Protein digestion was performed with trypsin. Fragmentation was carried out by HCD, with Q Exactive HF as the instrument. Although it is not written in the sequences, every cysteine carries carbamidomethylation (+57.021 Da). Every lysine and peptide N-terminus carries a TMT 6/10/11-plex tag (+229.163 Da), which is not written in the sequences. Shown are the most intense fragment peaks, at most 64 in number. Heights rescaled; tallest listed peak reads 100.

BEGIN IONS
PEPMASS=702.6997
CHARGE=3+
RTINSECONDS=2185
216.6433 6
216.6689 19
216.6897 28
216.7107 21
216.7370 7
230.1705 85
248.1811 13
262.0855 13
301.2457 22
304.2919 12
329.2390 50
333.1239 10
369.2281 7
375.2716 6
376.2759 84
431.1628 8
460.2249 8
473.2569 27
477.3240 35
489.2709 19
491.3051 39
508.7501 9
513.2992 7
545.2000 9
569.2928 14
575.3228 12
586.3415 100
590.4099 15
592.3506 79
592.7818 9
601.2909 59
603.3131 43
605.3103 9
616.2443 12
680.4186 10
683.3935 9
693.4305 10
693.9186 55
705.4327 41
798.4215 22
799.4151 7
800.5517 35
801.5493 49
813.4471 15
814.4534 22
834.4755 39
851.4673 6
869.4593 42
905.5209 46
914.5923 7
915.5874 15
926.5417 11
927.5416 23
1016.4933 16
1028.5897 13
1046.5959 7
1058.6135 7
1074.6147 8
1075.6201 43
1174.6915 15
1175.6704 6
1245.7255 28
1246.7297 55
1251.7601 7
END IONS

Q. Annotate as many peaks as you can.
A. 376.2759 is y1 +K, 491.3051 is y2 +D, 592.3506 is y3 +T, 705.4327 is y4 +I, 834.4755 is y5 +E, 905.5209 is y6 +A, 473.2569 is b2 +QD, 586.3415 is b3 +L, 683.3935 is b4 +P, 798.4215 is b5 +N[Deamidated], 869.4593 is b6 +A, 1016.4933 is b7 +M[Oxidation], 575.3228 is y3-NH3, 333.1239 is int(AM[Oxidation]N), 431.1628 is int(PN[Deamidated]AM[Oxidation]), 545.2000 is int(PN[Deamidated]AM[Oxidation]N), 616.2443 is int(PN[Deamidated]AM[Oxidation]NA), 230.1705 is tag ion

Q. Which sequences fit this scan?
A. {"QDLPN[Deamidated]AM[Oxidation]NAAEITDK": "very high, 98%"}